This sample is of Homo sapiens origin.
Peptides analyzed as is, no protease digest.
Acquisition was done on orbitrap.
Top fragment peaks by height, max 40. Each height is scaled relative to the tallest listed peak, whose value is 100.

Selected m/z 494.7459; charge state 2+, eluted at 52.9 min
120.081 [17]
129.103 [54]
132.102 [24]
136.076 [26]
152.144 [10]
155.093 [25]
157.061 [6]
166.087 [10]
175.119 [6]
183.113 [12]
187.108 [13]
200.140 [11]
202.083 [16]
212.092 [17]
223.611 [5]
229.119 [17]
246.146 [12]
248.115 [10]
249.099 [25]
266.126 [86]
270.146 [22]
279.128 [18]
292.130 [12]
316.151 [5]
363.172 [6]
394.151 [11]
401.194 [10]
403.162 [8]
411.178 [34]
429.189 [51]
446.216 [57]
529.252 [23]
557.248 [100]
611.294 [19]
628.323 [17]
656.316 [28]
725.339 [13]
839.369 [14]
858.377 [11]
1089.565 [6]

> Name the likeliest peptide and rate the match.
HQYQVSNL [99%]

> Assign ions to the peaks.
y1 = 132.10 | immonium Y = 136.08 | int(VS) = 187.11 | int(SN) = 202.08 | y2-NH3 = 229.12 | y2 = 246.15 | b2-H2O = 248.12 | b2-NH3 = 249.10 | b2 = 266.13 | b4²⁺ = 279.13 | int(QY) = 292.13 | y3-NH3 = 316.15 | b6-H2O²⁺ = 363.17 | a3 = 401.19 | b3-H2O = 411.18 | b3 = 429.19 | a4 = 529.25 | b4 = 557.25 | a5 = 628.32 | b5 = 656.32 | b6-H2O = 725.34

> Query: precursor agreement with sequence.
From the calculated m/z, 494.7460, an error of -0.1 ppm follows.

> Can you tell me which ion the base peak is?
The peak at m/z 557.248 comes from b4, that is, the first 4 residues (HQYQ), charge 1+.

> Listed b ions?
b2, b3, b4 and b5.

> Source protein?
Integrin alpha-M (ITGAM, P11215), residues 953 to 960.